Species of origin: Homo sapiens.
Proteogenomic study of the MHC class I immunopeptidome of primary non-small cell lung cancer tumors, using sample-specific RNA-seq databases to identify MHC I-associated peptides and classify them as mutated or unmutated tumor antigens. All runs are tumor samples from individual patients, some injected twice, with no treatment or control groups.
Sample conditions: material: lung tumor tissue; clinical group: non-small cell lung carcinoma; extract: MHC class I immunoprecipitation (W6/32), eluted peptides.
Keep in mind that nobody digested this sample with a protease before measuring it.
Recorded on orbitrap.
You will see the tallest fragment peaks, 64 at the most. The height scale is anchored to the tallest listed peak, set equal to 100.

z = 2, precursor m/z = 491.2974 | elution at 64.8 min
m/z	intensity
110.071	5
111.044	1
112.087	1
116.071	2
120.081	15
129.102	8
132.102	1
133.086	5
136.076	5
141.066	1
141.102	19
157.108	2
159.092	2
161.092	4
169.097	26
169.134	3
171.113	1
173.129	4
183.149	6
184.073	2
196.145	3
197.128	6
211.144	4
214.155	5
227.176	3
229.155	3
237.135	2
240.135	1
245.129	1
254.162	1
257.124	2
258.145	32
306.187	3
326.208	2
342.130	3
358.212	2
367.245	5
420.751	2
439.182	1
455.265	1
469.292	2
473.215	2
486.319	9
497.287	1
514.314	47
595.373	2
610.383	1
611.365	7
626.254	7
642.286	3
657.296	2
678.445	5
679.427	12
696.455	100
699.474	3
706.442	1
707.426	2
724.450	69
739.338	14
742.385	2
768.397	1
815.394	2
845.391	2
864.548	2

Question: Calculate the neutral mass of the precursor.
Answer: Taking the proton mass 1.00728 off the m/z and then multiplying by 2 gives 980.580 Da.

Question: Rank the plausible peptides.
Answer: RPLFPLPAA
Match confidence: 0.99
Lower-ranked matches: none

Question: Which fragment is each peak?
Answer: y2 = 161.092 | y3 = 258.145 | b2 = 254.162 | b3 = 367.245 | b4 = 514.314 | b5 = 611.365 | b5++ = 306.187 | b6 = 724.450 | y3-H2O = 240.135 | b2-NH3 = 237.135 | b4-NH3 = 497.287 | b6-H2O = 706.442 | b6-NH3 = 707.426 | a4 = 486.319 | a6 = 696.455 | PLF internal = 358.212 | PLFP internal = 455.265 | imm(R-NH3) = 112.087 | imm(F) = 120.081

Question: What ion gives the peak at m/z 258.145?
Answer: Assignment for m/z 258.145: y3, i.e. the last 3 residues (PAA), charge 1+.

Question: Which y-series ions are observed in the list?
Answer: y2 and y3.